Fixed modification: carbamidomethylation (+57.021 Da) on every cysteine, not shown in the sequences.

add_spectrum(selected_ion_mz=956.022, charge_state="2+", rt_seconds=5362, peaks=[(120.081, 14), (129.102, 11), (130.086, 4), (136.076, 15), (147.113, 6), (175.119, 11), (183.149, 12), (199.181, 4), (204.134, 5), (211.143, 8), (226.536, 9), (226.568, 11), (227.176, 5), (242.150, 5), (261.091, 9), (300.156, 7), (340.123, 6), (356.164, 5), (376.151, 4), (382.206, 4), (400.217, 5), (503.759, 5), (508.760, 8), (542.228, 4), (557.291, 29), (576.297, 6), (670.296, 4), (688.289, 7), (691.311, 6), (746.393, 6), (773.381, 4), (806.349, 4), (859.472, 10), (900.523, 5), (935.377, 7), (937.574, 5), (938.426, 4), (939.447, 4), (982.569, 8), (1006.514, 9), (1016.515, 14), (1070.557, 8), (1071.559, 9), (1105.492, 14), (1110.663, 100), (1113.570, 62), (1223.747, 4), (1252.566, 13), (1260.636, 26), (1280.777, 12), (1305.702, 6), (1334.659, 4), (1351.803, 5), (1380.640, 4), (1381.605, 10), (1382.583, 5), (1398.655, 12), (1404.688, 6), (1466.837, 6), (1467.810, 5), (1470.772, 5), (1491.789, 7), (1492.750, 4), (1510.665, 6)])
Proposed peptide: EMLADAGIPLGNQTVLLR, 90%
Monoisotopic mass: 1910.0295 Da
Matched intensity: 29%
Protein's organism: Fervidobacterium pennivorans
Residues the ladder does not order: E1-M2, L3-A4, P9-L10, G11-L17
Annotated peaks:
| m/z | ion |
|---|---|
| 1110.66 | y10 |
| 1280.78 | y12 |
| 175.12 | y1 |
| 261.09 | b2 |
| 688.29 | b7 |
| 300.16 | int LAD |
| 1466.84 | y14 |
| 1351.80 | y13 |
| 242.15 | int AGI |
| 900.52 | y8 |
| 356.16 | b3-H2O |
| 1492.75 | b15-H2O |
| 1223.75 | y11 |
| 542.23 | b5-H2O |
| 382.21 | int PLGN |

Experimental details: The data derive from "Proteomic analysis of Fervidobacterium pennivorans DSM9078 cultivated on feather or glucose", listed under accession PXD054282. In terms of species, the sample is from Fervidobacterium pennivorans DSM 9078. Experimental condition: strain: DSM 9078; genome: CP003260. The enzyme used for digestion was trypsin. Measurements were performed with Orbitrap Exploris 480 as the instrument.